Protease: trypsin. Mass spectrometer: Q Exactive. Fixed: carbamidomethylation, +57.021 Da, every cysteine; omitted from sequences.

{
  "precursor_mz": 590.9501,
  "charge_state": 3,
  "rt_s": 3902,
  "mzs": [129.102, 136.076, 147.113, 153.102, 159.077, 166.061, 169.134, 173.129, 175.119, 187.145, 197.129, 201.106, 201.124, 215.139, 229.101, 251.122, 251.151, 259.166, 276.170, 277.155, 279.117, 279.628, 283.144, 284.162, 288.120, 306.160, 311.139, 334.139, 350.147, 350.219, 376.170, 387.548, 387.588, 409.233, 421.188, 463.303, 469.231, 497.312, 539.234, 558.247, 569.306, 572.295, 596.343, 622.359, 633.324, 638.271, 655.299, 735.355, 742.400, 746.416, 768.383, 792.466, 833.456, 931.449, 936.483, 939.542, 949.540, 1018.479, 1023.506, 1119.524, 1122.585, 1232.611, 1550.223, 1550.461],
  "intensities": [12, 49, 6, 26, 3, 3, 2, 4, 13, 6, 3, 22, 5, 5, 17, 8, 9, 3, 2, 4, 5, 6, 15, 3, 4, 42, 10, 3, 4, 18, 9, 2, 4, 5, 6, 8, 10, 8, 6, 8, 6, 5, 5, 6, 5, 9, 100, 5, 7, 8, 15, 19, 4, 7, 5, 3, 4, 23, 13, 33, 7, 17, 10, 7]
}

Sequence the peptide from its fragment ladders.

Neutral mass 1769.828 Da (precursor m/z 590.9501, 3+).

y series, C-terminal end first, starting from the mass of water plus a proton (19.018):
y1 175.119: +156.101 = R
y2 306.160: +131.041 = M
y3 421.188: +115.028 = D
y4 558.247: +137.059 = H
y5 655.299: +97.052 = P
y6 768.383: +113.084 = L/I
y7 931.449: +163.066 = Y
y8 1018.479: +87.030 = S
y9 1119.524: +101.045 = T
y10 1232.611: +113.087 = L/I
Step from the last y ion to MH+: 538.22 = a gap, left open

b ladder (N-terminus first), start = proton (1.007):
b2 229.101: +228.094 = a gap that may be D + L/I, or E + V, or M + P, or N + N (this step gives no order)
b3 376.170: +147.069 = F
b4 539.234: +163.064 = Y

Sequence with mass gaps: [gap 228.094]FYLTSYLPHDMR. Each L may be isoleucine.

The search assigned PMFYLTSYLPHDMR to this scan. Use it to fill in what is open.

PM weighs 228.093, for the gap of 228.094.
Whole peptide: calculated 1769.827 Da, measured 1769.828.

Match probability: 99%
Ion assignments: 655.299 (y5+); 136.076 (Y immonium); 306.160 (y2+); 1119.524 (y9+); 1018.479 (y8+); 201.106 (a2+); 229.101 (b2+); 1232.611 (y10+); 283.144 (internal FY-CO); 768.383 (y6+); 175.119 (y1+); 311.139 (internal FY); 638.271 (y5-NH3+); 376.170 (b3+); 558.247 (y4+); 251.122 (internal MF-CO); 931.449 (y7+); 187.145 (internal LT-CO); 539.234 (b4+); 421.188 (y3+); 279.628 (y4++); 215.139 (internal LT); 279.117 (internal MF); 735.355 (b6-H2O+); 350.147 (internal PHD); 277.155 (internal YL); 197.129 (internal LT-H2O)